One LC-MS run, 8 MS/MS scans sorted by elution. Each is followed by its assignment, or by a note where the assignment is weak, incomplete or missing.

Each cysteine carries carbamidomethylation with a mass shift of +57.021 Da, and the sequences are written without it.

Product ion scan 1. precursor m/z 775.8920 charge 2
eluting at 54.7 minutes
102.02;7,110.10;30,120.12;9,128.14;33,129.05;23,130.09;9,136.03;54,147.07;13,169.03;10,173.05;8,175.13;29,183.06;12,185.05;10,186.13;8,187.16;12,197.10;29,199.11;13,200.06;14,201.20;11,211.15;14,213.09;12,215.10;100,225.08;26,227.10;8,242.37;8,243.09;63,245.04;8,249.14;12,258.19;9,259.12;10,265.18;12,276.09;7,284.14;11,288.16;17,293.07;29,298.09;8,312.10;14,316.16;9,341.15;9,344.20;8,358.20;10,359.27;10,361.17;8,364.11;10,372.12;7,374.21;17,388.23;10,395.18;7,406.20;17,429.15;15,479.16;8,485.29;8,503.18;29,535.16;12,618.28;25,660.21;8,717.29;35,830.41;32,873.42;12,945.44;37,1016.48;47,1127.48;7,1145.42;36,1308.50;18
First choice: (ac)-SLYEADLVDEAKR
How sure: strong
Modifications: acetylation on the N-terminus
Explained intensity: 53%
Bonds covered: 10 of 12
Order not shown by the fragments: S1-L2, A11-K12
Ions assigned: 102.02 a1, 136.03 imm Y, 175.13 y1, 215.10 a2, 225.08 b2-H2O, 243.09 b2, 374.21 y3, 388.23 b3-H2O, 406.20 b3, 485.29 y4-H2O, 503.18 y4, 535.16 b4, 618.28 y5, 717.29 y6, 830.41 y7, 945.44 y8, 1016.48 y9, 1127.48 y10-H2O, 1145.42 y10, 1308.50 y11

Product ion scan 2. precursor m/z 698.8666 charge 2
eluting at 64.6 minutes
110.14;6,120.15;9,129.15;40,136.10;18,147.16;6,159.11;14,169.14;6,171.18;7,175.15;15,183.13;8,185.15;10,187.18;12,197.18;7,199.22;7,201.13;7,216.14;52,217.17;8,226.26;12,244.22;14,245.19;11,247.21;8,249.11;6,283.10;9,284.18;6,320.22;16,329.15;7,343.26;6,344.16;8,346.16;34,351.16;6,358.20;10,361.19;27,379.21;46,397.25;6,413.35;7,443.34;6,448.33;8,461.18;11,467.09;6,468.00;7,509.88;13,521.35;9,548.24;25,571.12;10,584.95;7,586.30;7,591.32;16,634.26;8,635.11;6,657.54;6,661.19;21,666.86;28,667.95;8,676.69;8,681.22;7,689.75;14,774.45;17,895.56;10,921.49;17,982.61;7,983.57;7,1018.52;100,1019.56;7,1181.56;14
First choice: SKYPFLLSN(deam)GNR
How sure: very strong
Modifications: deamidation on N9
Explained intensity: 55%
Bonds covered: 9 of 11
Order not shown by the fragments: S1-K2, G10-N11
Ions assigned: 120.15 imm F, 136.10 imm Y, 175.15 y1, 199.22 b2-NH3, 216.14 b2, 329.15 y3-NH3, 346.16 y3, 351.16 a3, 361.19 b3-H2O, 379.21 b3, 443.34 y4-H2O, 448.33 a4, 461.18 y4, 509.88 y9^2, 548.24 y5, 591.32 y10^2, 661.19 y6, 689.75 p-H2O^2, 774.45 y7, 921.49 y8, 1018.52 y9, 1019.56 y9 13C, 1181.56 y10

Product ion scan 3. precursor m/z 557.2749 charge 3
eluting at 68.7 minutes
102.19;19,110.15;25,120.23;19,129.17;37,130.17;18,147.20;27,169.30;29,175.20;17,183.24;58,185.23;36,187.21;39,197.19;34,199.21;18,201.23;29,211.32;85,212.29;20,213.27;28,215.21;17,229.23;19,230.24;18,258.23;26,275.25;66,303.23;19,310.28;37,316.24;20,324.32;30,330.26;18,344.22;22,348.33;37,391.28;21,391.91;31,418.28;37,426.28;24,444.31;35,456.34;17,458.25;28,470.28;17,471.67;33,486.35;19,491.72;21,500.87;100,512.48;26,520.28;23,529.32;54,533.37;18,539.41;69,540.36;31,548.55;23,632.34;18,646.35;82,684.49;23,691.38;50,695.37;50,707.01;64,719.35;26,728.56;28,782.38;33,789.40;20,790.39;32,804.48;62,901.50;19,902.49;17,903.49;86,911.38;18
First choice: (+26)-LYDLDIESPGHEQK
How sure: strong
Modifications: an acetaldehyde adduct on the N-terminus
Explained intensity: 24%
Bonds covered: 8 of 13
Order not shown by the fragments: L1-Y2, L4-D5, P9-E12
Ions assigned: 110.15 imm H, 129.17 y1-H2O, 147.20 y1, 275.25 y2, 303.23 b2, 348.33 y6^2, 391.91 y7^2, 418.28 b3, 456.34 y8^2, 646.35 b5, 684.49 y12^2, 695.37 y6, 782.38 y7, 911.38 y8

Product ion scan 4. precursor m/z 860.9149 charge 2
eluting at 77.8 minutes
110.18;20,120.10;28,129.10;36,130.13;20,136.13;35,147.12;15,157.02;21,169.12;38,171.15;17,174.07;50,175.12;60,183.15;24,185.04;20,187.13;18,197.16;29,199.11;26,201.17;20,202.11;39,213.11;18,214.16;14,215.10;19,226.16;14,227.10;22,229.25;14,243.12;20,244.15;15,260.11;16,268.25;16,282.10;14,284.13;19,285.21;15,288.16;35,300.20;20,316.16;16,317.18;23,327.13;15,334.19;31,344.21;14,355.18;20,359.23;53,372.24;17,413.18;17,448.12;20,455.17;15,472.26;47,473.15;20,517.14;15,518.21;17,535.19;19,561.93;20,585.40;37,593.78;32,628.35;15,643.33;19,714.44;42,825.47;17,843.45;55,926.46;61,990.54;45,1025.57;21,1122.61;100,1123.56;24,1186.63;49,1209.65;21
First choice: W(diox)DNSPVM(ox)EEILALR
How sure: strong
Modifications: dioxidation on W1 and oxidation on M7
Explained intensity: 37%
Bonds covered: 11 of 13
Order not shown by the fragments: W1-D2, P5-V6
Ions assigned: 157.02 y1-H2O, 175.12 y1, 288.16 y2, 316.16 b2-H2O, 334.19 b2, 359.23 y3, 448.12 b3, 472.26 y4, 473.15 y4 13C, 517.14 b4-H2O, 518.21 b4-NH3, 535.19 b4, 585.40 y5, 593.78 y10^2, 714.44 y6, 825.47 y7-H2O, 843.45 y7, 990.54 y8, 1186.63 y10

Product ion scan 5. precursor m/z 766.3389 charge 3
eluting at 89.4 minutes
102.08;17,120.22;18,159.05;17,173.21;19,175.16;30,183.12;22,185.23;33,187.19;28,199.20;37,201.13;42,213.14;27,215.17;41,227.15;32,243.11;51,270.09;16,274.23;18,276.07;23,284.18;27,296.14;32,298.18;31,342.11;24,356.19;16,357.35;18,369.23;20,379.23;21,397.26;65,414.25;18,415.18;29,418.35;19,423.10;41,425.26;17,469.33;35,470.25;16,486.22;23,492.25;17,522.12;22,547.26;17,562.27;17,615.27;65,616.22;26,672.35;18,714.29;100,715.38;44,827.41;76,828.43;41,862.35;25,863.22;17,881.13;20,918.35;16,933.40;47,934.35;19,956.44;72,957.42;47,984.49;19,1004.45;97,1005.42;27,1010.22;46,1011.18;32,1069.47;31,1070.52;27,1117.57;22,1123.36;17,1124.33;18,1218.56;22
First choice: no confident match

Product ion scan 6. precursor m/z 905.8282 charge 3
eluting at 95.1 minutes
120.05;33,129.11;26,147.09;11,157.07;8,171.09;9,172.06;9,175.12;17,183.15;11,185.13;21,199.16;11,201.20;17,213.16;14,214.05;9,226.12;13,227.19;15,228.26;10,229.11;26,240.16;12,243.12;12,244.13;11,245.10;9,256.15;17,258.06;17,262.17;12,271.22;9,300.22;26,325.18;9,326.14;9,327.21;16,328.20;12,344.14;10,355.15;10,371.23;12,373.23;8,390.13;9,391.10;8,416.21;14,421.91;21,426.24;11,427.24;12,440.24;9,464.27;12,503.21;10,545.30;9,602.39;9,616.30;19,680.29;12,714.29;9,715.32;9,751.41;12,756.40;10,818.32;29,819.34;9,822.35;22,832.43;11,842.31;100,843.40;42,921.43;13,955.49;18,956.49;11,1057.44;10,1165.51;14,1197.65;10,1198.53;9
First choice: VLDEKEETLLSLFNQLPEAEKLR isolated at M+1
How sure: very strong
Modifications: none
Explained intensity: 32%
Bonds covered: 11 of 22
Order not shown by the fragments: V1-L2, D3-E6, E7-L9, L10-F13, N14-Q15, K21-L22
Ions assigned: 120.05 imm F, 157.07 y1-H2O, 175.12 y1, 185.13 a2, 213.16 b2, 373.23 y6^2, 416.21 y3, 545.30 y4, 616.30 y5, 714.29 b6, 842.31 y7, 955.49 y8, 956.49 y8 13C, 1057.44 b9, 1197.65 y10, 1198.53 y10 13C

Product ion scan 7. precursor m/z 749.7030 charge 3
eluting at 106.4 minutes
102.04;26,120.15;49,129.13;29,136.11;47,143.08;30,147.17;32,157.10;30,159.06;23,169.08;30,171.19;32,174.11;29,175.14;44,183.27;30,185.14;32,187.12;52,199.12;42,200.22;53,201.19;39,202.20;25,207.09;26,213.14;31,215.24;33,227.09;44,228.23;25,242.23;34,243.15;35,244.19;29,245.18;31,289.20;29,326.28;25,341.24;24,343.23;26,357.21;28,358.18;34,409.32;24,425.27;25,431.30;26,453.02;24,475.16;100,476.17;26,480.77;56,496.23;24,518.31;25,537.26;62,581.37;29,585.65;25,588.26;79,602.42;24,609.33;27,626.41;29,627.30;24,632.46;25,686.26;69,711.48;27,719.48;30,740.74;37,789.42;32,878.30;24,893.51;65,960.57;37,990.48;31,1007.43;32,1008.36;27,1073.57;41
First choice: VGLENLLEDSGLNSW(diox)LGEGGR
How sure: weak
Ions assigned: 129.13 a2, 157.10 b2, 175.14 y1, 242.23 a3, 289.20 y3, 475.16 y5, 476.17 y5 13C, 496.23 b5-NH3, 588.26 y6, 609.33 b6-NH3, 626.41 b6, 893.51 y8, 1007.43 y9

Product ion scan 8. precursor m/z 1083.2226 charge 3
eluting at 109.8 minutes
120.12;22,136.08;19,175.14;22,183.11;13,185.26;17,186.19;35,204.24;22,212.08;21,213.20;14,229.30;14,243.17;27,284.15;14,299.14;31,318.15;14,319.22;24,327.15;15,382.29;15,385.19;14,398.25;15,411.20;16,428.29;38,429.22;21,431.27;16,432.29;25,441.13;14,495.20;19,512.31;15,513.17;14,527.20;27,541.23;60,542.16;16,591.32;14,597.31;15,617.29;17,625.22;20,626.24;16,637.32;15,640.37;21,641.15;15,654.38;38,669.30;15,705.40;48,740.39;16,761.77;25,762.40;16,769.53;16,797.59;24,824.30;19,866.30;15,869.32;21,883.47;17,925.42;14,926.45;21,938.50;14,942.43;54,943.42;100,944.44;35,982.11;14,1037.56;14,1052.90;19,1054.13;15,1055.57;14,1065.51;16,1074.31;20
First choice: ANLEIIDNPNDAELAIVLGESLPNDNALNGK isolated at M+1
How sure: weak
Runners-up: ANLEIIDNPNDAELAIVLGESLPNDNALN(deam)GK [very weak]; ANLEIIDNPNDAELAIVLGESLPNDN(deam)ALNGK [very weak]
Either deamidation, or the instrument picked a heavier isotope.
Ions assigned (top candidate): 186.19 b2 or y2-H2O, 204.24 y2, 299.14 b3, 318.15 y3, 411.20 b4-NH3, 428.29 b4, 431.27 y4, 541.23 b5, 542.16 b5 13C, 637.32 b6-NH3, 654.38 b6, 705.40 b13^2, 769.53 b7, 797.59 b15^2, 883.47 b8, 925.42 y9-NH3, 942.43 y9, 1037.56 y10-H2O, 1055.57 y10

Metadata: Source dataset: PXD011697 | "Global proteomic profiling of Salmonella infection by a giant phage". The biological material was derived from Salmonella phage SPN3US. Sample details: material: cells; medium: M9CA medium with glucose. Proteins were subjected to digestion with trypsin. Spectra from Orbitrap Fusion Lumos. Fragment tolerance: 0.5 m/z.